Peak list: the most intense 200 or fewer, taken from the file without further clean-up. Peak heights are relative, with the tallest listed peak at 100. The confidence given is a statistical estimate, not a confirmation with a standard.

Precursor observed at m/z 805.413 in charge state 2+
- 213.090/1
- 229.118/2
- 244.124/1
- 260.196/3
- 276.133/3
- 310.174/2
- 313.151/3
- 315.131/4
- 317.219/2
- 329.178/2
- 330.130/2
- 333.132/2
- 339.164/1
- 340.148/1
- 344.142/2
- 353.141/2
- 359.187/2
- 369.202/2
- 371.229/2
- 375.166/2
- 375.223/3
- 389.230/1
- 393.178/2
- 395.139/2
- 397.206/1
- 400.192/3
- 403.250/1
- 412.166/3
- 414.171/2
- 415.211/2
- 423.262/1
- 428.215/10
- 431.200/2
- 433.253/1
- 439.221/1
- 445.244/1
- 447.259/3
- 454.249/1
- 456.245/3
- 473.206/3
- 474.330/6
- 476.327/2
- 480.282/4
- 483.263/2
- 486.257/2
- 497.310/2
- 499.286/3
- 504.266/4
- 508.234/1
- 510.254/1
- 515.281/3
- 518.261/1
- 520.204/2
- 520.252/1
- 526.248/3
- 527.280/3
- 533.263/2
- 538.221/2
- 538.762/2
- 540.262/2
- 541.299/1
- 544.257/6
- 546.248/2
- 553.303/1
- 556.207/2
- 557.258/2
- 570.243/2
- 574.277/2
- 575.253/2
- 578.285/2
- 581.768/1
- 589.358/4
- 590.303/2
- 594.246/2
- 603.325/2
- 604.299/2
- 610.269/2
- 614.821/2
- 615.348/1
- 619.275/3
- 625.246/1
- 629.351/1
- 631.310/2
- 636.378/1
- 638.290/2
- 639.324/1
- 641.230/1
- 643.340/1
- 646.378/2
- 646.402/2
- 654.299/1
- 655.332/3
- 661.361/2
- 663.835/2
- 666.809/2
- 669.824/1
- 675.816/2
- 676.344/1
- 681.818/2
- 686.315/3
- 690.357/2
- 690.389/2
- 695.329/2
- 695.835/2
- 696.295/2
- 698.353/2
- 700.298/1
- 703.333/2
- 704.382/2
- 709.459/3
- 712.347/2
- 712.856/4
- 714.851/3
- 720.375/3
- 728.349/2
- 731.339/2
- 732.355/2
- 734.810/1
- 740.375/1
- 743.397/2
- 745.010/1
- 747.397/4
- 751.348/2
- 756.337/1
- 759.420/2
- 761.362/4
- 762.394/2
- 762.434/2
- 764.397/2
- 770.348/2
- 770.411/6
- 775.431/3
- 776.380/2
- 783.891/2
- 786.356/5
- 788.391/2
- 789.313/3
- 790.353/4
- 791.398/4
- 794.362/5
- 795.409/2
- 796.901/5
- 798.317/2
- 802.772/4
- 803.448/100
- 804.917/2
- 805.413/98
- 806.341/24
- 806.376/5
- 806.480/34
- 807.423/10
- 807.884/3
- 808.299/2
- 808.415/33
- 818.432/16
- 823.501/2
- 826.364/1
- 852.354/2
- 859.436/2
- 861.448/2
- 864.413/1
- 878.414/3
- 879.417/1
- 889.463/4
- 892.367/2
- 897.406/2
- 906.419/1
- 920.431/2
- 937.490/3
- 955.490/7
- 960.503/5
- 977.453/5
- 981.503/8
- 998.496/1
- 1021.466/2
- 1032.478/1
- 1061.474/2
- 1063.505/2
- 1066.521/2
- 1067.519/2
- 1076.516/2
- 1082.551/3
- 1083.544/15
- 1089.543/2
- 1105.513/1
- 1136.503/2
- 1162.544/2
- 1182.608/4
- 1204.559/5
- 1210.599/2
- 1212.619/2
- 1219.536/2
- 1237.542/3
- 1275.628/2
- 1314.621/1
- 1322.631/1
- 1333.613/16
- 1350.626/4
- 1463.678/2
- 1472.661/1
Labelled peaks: prec^2 at 805.413, b12-NH3 at 1333.613, y7 at 818.432, y9 at 1083.544, b4 at 428.215, y8 at 955.490, y4 at 474.330, prec-NH3^2 at 796.901, b12 at 1350.626, y10 at 1182.608, y5 at 589.358, b3 at 315.131, b11 at 1237.542, y2 at 260.196, b11^2 at 619.275, b5 at 527.280, b6 at 655.332, a5 at 499.286, y8-H2O at 937.490, internal-NELV at 456.245, b11-H2O at 1219.536, b10 at 1136.503, y9-H2O^2 at 533.263, b12^2 at 675.816, b11-H2O^2 at 610.269, b9 at 1021.466, b13^2 at 732.355, y6 at 704.382, y9-NH3 at 1066.521, b12-H2O^2 at 666.809, b5-NH3 at 510.254, a12 at 1322.631
Possible sequences:
  ANELVQHNDDTILK (99%)
Molecular formula: C68H112N20O25
Calculated mass: 1608.8107 Da
Bonds covered: 11 of 13

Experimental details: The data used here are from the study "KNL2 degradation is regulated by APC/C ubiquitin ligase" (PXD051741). The sample under study is from Arabidopsis thaliana. Recorded for this sample: extract: IgG bead affinity purification, in-gel tryptic digest. Digestion: trypsin. Data were collected on maXis.